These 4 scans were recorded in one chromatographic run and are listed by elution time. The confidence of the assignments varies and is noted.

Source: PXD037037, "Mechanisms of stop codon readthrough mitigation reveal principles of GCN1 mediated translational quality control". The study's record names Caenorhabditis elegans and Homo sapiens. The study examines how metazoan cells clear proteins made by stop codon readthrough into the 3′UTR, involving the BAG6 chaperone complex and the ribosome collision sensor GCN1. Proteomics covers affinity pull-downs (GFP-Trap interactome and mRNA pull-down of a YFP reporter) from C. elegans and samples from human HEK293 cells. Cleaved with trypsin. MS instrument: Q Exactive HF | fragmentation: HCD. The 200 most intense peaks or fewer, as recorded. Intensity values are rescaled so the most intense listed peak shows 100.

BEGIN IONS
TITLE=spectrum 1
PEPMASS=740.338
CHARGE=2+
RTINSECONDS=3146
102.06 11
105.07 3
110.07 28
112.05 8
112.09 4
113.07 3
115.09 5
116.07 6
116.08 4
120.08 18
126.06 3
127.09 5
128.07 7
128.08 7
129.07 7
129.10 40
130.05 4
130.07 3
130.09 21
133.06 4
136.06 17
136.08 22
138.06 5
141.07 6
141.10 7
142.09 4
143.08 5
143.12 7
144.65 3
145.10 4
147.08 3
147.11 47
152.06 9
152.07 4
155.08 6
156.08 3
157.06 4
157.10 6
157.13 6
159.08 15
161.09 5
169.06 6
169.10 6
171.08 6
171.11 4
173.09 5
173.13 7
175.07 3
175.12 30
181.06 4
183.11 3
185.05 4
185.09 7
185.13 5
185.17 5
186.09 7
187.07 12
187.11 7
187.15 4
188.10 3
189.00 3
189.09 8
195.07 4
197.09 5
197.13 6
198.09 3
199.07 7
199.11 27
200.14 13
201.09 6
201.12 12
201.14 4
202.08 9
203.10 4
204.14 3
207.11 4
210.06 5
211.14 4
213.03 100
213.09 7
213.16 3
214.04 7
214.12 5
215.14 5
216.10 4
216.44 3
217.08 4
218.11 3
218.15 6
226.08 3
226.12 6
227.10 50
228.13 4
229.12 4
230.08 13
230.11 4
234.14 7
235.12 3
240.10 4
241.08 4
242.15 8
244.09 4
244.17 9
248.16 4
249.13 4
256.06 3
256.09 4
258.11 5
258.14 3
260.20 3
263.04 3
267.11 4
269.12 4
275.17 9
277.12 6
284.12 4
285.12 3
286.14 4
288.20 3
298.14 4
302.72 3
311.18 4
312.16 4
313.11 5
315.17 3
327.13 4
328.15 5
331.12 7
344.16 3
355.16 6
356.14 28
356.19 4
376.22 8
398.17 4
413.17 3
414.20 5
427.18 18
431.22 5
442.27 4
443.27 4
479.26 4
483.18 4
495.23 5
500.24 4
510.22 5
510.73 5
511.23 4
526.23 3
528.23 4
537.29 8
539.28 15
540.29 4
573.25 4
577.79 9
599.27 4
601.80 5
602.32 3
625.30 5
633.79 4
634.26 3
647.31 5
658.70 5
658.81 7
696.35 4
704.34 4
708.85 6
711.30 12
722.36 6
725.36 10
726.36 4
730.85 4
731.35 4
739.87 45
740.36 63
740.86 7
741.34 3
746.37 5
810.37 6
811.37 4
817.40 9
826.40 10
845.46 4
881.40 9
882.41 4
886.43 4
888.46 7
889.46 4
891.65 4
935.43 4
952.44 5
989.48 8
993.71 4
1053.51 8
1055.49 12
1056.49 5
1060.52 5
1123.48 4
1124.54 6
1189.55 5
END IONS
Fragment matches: 102.06 = Imm-E | 129.10 = y1-H2O | 130.09 = y1-NH3 | 147.11 = y1 | 199.11 = a2 | 227.10 = b2 | 234.14 = y2 | 242.15 = int(AAV) | 315.17 = int(ATAA) | 328.15 = a3 | 356.14 = b3 | 427.18 = b4 | 431.22 = y4-CH4SO | 495.23 = y4 | 500.24 = a5 | 510.22 = b5-H2O | 528.23 = b5 | 599.27 = b6 | 711.30 = y6 | 810.37 = y7 | 811.37 = y7 isotope | 817.40 = y8-CH4SO | 881.40 = y8 | 882.41 = y8 isotope | 952.44 = y9 | 989.48 = y10-CH4SO | 1060.52 = y11-CH4SO | 1124.54 = y11
Proposed peptides: {"PEEATAAVTDM[+15.9949]NSK": "confident"}
Mods: oxidation on M11; Monoisotopic mass: 1478.6559 Da; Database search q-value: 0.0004; Order not shown by the fragments: P1-E2, T9-D10, M11-N12

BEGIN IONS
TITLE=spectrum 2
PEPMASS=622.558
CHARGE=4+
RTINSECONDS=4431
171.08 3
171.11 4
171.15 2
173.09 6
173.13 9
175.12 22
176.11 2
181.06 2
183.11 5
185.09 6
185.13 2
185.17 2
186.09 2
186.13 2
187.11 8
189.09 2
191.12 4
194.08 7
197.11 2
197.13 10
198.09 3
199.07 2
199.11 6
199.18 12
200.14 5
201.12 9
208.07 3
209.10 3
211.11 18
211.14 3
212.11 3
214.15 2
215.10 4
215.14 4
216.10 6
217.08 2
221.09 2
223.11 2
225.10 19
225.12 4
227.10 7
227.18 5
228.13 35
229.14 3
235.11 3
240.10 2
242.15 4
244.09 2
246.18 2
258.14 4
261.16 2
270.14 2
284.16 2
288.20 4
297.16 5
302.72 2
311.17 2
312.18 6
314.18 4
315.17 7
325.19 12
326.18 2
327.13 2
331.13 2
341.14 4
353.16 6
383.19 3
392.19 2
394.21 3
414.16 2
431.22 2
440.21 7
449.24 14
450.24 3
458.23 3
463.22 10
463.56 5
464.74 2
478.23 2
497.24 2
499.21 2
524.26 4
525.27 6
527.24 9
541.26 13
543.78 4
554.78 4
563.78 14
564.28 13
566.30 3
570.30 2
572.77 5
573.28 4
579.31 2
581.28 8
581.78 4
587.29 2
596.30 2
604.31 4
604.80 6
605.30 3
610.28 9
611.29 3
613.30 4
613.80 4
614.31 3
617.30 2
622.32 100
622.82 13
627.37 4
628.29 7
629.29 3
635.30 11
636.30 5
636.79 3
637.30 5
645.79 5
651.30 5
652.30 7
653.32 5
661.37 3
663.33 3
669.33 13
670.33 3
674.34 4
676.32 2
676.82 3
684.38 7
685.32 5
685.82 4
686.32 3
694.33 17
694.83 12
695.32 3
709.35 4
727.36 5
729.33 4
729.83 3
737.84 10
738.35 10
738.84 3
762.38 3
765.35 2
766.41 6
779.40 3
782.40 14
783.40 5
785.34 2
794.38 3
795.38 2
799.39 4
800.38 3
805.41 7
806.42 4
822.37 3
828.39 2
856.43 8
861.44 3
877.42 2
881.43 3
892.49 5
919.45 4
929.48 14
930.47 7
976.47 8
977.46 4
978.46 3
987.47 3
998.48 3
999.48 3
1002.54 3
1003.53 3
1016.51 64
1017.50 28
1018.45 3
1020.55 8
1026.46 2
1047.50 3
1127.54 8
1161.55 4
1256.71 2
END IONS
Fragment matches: 173.09 = b2 | 175.12 = y1 | 225.12 = y3++ | 242.15 = a3 | 270.14 = b3 | 297.16 = int(VQS-H2O) | 312.18 = y2 | 315.17 = int(VQS) | 325.19 = int(PVQ) | 331.13 = int(QSD) | 341.14 = int(PEN) | 431.22 = y3-H2O | 449.24 = y3 | 450.24 = y3 isotope | 463.22 = y13+++ | 463.56 = y13+++ isotope | 524.26 = y10++ | 527.24 = int(PVQSD) | 566.30 = b6-H2O | 581.28 = y11++ | 581.78 = y11++ isotope | 628.29 = int(PVQSDT) | 629.29 = int(PVQSDT) isotope | 635.30 = y5 | 636.30 = y5 isotope | 636.79 = y12-H2O++ | 637.30 = y12-H2O++ isotope | 645.79 = y12++ | 685.32 = y13-H2O++ | 685.82 = y13-H2O++ isotope | 686.32 = y13-H2O++ 2nd isotope | 694.33 = y13++ | 694.83 = y13++ isotope | 729.33 = y14-NH3++ | 729.83 = y14-NH3++ isotope | 737.84 = y14++ | 738.35 = y14++ isotope | 738.84 = y14++ 2nd isotope | 794.38 = y15++ | 800.38 = b8 | 805.41 = y7 | 806.42 = y7 isotope | 881.43 = b9-H2O | 919.45 = y8 | 976.47 = y9 | 1047.50 = y10 | 1161.55 = y11
Proposed peptides: {"TAPVQSDTVISPENAGNGLADHHR at M+1": "confident"}
Mods: none; Monoisotopic mass: 2485.1946 Da; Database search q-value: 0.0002; Order not shown by the fragments: T1-A2, V4-T8, G18-L19, A20-D21

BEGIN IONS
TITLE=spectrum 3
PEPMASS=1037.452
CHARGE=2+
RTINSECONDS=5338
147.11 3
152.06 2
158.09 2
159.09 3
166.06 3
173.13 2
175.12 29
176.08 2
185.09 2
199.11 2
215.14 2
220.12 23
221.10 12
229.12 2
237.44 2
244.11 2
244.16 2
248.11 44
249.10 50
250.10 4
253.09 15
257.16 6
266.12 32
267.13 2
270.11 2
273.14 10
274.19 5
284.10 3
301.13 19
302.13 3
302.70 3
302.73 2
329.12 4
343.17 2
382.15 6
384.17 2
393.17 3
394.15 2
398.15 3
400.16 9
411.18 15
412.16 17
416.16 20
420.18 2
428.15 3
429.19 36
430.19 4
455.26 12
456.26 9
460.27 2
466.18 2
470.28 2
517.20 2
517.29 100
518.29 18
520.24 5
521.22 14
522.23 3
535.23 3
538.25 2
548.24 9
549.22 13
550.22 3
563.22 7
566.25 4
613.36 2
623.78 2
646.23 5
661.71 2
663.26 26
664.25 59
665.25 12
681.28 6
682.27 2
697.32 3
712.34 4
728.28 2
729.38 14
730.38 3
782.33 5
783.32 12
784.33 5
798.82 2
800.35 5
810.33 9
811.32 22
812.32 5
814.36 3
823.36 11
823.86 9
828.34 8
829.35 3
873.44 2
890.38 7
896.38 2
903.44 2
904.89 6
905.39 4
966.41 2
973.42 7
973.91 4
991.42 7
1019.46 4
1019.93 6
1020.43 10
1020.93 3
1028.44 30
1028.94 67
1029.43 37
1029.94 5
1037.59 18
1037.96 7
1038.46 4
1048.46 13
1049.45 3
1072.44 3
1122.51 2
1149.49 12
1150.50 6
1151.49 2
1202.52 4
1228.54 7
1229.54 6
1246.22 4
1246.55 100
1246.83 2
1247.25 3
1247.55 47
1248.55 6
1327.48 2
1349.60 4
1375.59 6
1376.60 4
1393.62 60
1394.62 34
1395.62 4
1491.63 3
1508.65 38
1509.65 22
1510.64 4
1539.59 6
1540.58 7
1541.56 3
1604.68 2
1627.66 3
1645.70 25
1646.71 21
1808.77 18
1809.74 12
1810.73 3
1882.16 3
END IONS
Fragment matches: nothing assigned
Proposed peptides: no reliable match

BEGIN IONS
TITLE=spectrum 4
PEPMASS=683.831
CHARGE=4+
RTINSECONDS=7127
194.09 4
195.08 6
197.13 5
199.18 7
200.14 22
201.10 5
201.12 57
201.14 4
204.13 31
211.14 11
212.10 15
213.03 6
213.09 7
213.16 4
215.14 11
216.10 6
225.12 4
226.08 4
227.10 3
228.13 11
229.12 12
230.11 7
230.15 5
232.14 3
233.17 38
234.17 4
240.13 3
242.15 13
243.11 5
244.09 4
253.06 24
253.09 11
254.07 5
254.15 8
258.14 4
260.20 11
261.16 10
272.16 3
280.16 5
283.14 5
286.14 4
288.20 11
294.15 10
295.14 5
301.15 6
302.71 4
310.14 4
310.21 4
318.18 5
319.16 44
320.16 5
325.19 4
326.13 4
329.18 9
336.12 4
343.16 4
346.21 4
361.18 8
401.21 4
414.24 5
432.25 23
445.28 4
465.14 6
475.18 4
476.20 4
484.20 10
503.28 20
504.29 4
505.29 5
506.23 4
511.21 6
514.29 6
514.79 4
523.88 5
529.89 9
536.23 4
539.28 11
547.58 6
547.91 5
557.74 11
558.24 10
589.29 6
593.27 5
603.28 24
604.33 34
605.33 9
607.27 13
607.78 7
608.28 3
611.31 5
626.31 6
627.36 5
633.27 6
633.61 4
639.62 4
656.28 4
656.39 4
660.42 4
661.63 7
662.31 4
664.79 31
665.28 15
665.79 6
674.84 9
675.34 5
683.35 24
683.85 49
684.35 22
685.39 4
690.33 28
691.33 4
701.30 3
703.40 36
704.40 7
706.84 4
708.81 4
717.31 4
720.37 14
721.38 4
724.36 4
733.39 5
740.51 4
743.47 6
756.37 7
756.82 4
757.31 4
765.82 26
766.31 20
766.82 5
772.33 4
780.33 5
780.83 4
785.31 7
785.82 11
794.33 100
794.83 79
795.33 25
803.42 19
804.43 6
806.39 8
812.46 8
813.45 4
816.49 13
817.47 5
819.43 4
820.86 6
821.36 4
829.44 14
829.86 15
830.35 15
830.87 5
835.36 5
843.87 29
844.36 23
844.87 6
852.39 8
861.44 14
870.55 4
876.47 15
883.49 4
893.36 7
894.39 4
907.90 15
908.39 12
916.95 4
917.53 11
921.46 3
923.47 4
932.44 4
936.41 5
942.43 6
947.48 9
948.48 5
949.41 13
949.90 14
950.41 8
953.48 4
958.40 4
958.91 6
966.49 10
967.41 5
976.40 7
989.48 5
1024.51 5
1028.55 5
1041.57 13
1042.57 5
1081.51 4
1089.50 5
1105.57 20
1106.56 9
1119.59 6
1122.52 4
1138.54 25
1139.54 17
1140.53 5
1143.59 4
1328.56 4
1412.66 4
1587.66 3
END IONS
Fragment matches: 204.13 = y2 | 253.09 = b2 | 254.15 = int(VTA-H2O) | 272.16 = int(VTA) | 286.14 = int(LN[+0.9840]G) | 301.15 = y3-H2O | 319.16 = y3 | 320.16 = y3 isotope | 329.18 = int(VQT) | 414.24 = y4-H2O | 432.25 = y4 | 484.20 = b7++ | 503.28 = y5 | 504.29 = y5 isotope | 514.29 = y10-H2O++ | 514.79 = y10-H2O++ isotope | 529.89 = b13+++ | 557.74 = b8++ | 558.24 = b8++ isotope | 604.33 = y6 | 607.27 = b9++ | 607.78 = b9++ isotope | 608.28 = b9++ 2nd isotope | 656.28 = b10-NH3++ | 664.79 = b10++ | 701.30 = b5 | 703.40 = y7 | 704.40 = y7 isotope | 756.82 = b12-H2O++ | 757.31 = b12-NH3++ | 765.82 = b12++ | 766.31 = b12++ isotope | 766.82 = b12++ 2nd isotope | 785.31 = b13-H2O++ | 785.82 = b13-NH3++ | 794.33 = b13++ | 794.83 = b13++ isotope | 795.33 = b13++ 2nd isotope | 816.49 = y8 | 835.36 = b14-NH3++ | 843.87 = b14++ | 907.90 = b15++ | 917.53 = y9 | 947.48 = y18++ | 949.41 = b7-H2O | 950.41 = b7-H2O isotope | 958.40 = b16++ | 958.91 = b16++ isotope | 967.41 = b7 | 1028.55 = y10-NH3 | 1328.56 = b10 | 1587.66 = b13
Proposed peptides: {"HDEYRHEFVDSDGVQTLVTALN[+0.9840]GK at M+1": "likely"}